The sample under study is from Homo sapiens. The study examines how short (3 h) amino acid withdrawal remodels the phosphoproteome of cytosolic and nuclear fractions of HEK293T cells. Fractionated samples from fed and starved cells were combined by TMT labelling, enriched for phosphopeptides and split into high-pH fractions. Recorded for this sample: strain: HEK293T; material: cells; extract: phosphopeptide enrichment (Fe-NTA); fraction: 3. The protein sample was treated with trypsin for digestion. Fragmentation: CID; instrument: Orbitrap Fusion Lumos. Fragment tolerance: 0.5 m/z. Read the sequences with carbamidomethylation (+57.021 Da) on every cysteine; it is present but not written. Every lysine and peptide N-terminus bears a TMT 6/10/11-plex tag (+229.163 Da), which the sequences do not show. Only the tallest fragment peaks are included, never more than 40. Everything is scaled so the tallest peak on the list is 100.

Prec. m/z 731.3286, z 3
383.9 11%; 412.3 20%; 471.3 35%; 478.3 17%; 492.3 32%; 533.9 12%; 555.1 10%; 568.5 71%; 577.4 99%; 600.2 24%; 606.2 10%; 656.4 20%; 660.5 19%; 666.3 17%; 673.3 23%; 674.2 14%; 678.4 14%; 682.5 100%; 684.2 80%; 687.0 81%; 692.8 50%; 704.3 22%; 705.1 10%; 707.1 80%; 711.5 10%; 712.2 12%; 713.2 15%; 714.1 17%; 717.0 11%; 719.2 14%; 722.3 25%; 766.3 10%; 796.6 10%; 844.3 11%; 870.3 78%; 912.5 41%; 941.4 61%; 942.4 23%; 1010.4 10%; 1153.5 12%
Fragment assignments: [(600.2, "y5"), (844.3, "y7"), (941.4, "y8"), (471.3, "y8(2+)"), (555.1, "y9(2+)"), (714.1, "y12(2+)"), (766.3, "b6"), (383.9, "b6(2+)"), (412.3, "b7(2+)"), (492.3, "b8(2+)"), (533.9, "b9-18(2+)"), (1153.5, "b10-98"), (577.4, "b10-98(2+)"), (796.6, "b14-98(2+) or b13(2+)"), (942.4, "y8 M+1")]
Hits: {"EVGGGHGCTS(+79.97)PPFPQEAR": 0.70, "EVGGGHGCT(+79.97)SPPFPQEAR": 0.20}
Same sequence; the site is what is uncertain.
Precursor neutral mass: 2190.964 Da